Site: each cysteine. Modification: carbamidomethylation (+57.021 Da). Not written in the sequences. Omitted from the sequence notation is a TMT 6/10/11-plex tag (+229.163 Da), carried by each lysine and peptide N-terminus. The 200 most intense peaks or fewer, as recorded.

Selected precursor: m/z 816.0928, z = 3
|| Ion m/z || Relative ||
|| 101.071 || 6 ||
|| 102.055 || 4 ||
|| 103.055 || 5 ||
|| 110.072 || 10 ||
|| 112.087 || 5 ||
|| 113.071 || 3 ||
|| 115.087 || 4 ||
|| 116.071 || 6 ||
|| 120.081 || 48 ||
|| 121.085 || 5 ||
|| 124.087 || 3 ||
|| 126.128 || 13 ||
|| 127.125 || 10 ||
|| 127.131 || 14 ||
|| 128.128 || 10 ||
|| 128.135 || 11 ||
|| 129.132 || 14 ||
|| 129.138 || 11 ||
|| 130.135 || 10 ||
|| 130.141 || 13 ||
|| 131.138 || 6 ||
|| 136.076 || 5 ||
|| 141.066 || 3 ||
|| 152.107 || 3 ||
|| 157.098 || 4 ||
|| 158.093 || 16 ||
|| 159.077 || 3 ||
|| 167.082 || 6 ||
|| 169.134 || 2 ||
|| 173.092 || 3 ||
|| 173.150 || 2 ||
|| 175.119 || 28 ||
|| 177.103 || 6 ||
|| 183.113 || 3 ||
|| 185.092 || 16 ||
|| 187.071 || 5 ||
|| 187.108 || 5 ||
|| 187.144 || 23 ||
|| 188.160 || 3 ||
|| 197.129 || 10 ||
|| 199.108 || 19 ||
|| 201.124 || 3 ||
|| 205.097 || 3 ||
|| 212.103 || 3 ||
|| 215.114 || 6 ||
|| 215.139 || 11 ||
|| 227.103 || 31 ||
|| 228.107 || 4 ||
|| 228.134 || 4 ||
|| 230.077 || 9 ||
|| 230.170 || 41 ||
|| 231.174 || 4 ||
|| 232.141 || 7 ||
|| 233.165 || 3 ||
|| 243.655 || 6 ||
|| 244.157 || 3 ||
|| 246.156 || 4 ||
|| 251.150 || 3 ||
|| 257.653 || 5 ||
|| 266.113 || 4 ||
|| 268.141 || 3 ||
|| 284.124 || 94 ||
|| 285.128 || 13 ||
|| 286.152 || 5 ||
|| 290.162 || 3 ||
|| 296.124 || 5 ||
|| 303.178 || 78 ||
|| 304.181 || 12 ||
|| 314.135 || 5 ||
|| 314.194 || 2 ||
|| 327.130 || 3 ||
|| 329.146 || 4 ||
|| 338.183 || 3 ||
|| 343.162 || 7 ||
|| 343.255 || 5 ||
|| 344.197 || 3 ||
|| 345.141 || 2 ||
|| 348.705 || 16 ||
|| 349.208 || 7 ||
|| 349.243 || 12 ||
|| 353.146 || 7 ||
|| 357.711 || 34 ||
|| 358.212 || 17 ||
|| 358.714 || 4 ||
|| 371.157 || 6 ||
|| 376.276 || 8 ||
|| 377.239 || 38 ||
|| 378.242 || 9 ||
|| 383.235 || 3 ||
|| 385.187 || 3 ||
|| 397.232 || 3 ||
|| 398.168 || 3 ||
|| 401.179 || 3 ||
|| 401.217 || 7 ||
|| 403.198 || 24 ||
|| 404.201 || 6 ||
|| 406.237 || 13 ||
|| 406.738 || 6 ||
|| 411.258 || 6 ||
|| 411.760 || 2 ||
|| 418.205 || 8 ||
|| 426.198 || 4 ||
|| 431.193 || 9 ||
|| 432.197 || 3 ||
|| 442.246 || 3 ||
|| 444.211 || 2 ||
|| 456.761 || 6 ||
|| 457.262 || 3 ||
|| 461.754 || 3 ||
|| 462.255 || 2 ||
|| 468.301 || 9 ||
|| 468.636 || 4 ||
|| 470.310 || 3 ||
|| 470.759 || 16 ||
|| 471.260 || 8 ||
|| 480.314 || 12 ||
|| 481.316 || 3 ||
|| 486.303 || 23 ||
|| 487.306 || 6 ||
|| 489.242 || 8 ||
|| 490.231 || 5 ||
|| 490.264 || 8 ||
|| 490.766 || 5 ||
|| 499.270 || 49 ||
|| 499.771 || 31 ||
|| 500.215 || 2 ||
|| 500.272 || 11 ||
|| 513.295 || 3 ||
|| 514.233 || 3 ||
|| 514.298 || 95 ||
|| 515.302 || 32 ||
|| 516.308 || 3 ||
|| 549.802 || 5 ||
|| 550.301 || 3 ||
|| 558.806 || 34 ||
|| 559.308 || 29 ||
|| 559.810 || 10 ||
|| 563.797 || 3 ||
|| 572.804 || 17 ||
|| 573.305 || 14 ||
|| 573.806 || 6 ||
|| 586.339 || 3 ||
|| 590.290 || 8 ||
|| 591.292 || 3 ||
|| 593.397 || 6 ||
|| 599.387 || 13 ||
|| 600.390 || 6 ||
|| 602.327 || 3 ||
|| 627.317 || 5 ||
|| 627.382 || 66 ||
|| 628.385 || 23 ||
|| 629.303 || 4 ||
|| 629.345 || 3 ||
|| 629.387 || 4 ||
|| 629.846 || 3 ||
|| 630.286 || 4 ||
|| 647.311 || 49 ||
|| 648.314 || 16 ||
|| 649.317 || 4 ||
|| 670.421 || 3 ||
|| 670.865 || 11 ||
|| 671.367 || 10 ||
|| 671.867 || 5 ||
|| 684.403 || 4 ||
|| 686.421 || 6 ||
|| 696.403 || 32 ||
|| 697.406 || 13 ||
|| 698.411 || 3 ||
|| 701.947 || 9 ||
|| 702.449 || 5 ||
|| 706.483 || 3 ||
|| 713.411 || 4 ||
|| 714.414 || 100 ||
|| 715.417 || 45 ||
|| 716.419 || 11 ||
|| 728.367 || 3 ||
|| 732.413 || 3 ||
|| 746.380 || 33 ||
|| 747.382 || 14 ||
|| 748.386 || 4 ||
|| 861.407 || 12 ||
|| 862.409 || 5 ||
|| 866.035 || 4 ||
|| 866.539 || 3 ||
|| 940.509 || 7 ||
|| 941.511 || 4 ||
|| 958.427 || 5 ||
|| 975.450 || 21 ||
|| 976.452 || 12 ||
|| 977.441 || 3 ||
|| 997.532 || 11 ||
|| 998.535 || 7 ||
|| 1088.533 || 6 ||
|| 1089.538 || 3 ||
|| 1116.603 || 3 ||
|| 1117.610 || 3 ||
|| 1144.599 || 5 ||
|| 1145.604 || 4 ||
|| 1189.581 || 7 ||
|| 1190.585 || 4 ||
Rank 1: FHISPEGFLTINDVGTADAGR
Assignment confidence: secure, 99%
Modified residues: only the fixed ones
Mass error: +3.0 ppm
Intensity explained: 84%
Bonds covered: 20 of 20
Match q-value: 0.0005
Protein's organism: Mus musculus
Order not fixed by the main ion series: none
Peak annotations:
175.119 y(1)+
232.141 y(2)+
303.178 y(3)+
418.205 y(4)+
489.242 y(5)+
590.290 y(6)+
647.311 y(7)+
746.380 y(8)+
861.407 y(9)+
975.450 y(10)+
1088.533 y(11)+
1189.581 y(12)+
377.239 b(1)+
514.298 b(2)+
257.653 b(2)++
627.382 b(3)+
314.194 b(3)++
714.414 b(4)+
357.711 b(4)++
406.237 b(5)++
940.509 b(6)+
470.759 b(6)++
997.532 b(7)+
499.270 b(7)++
1144.599 b(8)+
572.804 b(8)++
629.345 b(9)++
158.093 y(1)-NH3+
215.114 y(2)-NH3+
286.152 y(3)-NH3+
401.179 y(4)-NH3+
629.303 y(7)-H2O+
630.286 y(7)-NH3+
728.367 y(8)-H2O+
958.427 y(10)-NH3+
696.403 b(4)-H2O+
348.705 b(4)-H2O++
397.232 b(5)-H2O++
461.754 b(6)-H2O++
490.264 b(7)-H2O++
563.797 b(8)-H2O++
670.865 b(10)-H2O++
349.243 a(1)+
486.303 a(2)+
599.387 a(3)+
686.421 a(4)+
1116.603 a(8)+
141.066 internal-GT-H2O
157.098 internal-VG
159.077 internal-GT
167.082 internal-SP-H2O
173.092 internal-TA
177.103 internal-GF-CO
183.113 internal-IS-H2O
185.092 internal-SP
187.071 internal-EG
187.144 internal-LT-CO
197.129 internal-LT-H2O
199.108 internal-PE-CO
201.124 internal-IS
205.097 internal-GF
215.139 internal-LT
227.103 internal-PE
228.134 internal-IN
230.077 internal-ND
251.150 internal-HI
266.113 internal-PEG-H2O
284.124 internal-PEG
296.124 internal-SPE-H2O
314.135 internal-SPE
329.146 internal-NDV
338.183 internal-HIS
343.162 internal-IND
345.141 internal-GTAD
371.157 internal-SPEG
431.193 internal-PEGF
444.211 internal-TIND
102.055 immonium E
110.072 immonium H
112.087 immonium R-NH3
120.081 immonium F
230.170 tag ion
126.128 reporter ion
127.125 reporter ion
127.131 reporter ion
128.128 reporter ion
128.135 reporter ion
129.132 reporter ion
129.138 reporter ion
130.135 reporter ion
130.141 reporter ion
131.138 reporter ion
121.085 immonium F isotope
228.107 internal-PE isotope
231.174 tag ion isotope
285.128 internal-PEG isotope
304.181 y(3)+ isotope
349.208 b(4)-H2O++ isotope
358.212 b(4)++ isotope
358.714 b(4)++ 2nd isotope
378.242 b(1)+ isotope
406.738 b(5)++ isotope
432.197 internal-PEGF isotope
462.255 b(6)-H2O++ isotope
471.260 b(6)++ isotope
487.306 a(2)+ isotope
490.766 b(7)-H2O++ isotope
499.771 b(7)++ isotope
500.272 b(7)++ 2nd isotope
515.302 b(2)+ isotope
516.308 b(2)+ 2nd isotope
573.305 b(8)++ isotope
573.806 b(8)++ 2nd isotope
591.292 y(6)+ isotope
600.390 a(3)+ isotope
628.385 b(3)+ isotope
629.387 b(3)+ 2nd isotope
629.846 b(9)++ isotope
648.314 y(7)+ isotope
649.317 y(7)+ 2nd isotope
671.367 b(10)-H2O++ isotope
671.867 b(10)-H2O++ 2nd isotope
697.406 b(4)-H2O+ isotope
698.411 b(4)-H2O+ 2nd isotope
715.417 b(4)+ isotope
716.419 b(4)+ 2nd isotope
747.382 y(8)+ isotope
748.386 y(8)+ 2nd isotope
862.409 y(9)+ isotope
941.511 b(6)+ isotope
976.452 y(10)+ isotope
998.535 b(7)+ isotope
1089.538 y(11)+ isotope
1117.610 a(8)+ isotope
1145.604 b(8)+ isotope
1190.585 y(12)+ isotope

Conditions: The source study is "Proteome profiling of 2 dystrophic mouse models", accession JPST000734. Organism(s): Mus musculus. Sample details: strain: C57BL/6 background; material: tibialis anterior muscle; health: mixed: healthy and Duchenne muscular dystrophy models; multiplexed genotypes: wild type, mdx, mdx52 (3 mice each); fraction: IEF fraction 45. Proteins were digested with trypsin. Run on Q Exactive, fragmented with HCD.